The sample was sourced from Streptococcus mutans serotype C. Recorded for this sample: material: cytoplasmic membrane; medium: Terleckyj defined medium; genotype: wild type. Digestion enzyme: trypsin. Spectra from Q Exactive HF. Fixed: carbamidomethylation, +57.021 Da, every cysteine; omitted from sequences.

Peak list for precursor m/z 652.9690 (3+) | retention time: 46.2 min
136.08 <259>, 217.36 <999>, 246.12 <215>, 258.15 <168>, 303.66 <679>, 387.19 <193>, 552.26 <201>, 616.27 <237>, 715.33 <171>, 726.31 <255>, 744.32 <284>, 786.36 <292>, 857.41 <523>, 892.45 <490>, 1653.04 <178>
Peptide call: EASRGDQLENAAYFEEK, 0.90
Modifications: none
Elemental formula: C83H125N23O32
Mass error: -0.5 ppm
Backbone bonds with an ion: 6 of 16
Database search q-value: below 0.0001
Protein match: UDP-N-acetylglucosamine--N-acetylmuramyl-(pentapeptide) pyrophosphoryl-undecaprenol N-acetylglucosamine transferase (murG, Q8DVE2)
Residues: 284-300
Organism: Streptococcus mutans
Annotation:
  552.26 y4
  715.33 y5
  786.36 y6
  616.27 b6
  744.32 b7
  857.41 b8
  258.15 y2-H2O
  387.19 y3-H2O
  726.31 b7-H2O
  136.08 immonium Y